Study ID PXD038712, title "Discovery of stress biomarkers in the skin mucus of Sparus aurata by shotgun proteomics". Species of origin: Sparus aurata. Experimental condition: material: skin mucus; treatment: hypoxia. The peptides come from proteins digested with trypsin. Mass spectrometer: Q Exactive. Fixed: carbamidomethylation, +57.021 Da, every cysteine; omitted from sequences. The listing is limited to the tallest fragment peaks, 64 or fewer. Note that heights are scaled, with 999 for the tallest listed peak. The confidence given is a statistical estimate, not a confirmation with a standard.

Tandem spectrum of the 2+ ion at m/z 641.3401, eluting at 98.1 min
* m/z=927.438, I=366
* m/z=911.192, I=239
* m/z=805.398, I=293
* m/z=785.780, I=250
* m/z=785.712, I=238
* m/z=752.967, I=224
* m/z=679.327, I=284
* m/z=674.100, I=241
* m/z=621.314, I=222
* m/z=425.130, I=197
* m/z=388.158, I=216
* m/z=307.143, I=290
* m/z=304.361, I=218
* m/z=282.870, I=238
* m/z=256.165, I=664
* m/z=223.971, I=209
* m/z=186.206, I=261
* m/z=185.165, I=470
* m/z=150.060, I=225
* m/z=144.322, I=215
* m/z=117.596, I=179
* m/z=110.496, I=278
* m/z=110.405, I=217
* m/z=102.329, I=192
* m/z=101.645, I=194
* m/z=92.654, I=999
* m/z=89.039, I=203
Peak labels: y(2) at 307.143; y(5) at 679.327; y(7) at 927.438; b(3) at 256.165
Sequences that fit:
  AALVFTCLVCK 0.90
Modifications: only the fixed ones | Calculated mass: 1280.6621 Da | Error: +2.8 ppm | Bond coverage: 4 of 10 | Protein match: Zinc finger protein 706 (znf706, A0A671TPC3) | Location: 35-45 | Organism: Sparus aurata | Observed mass: 1280.666 Da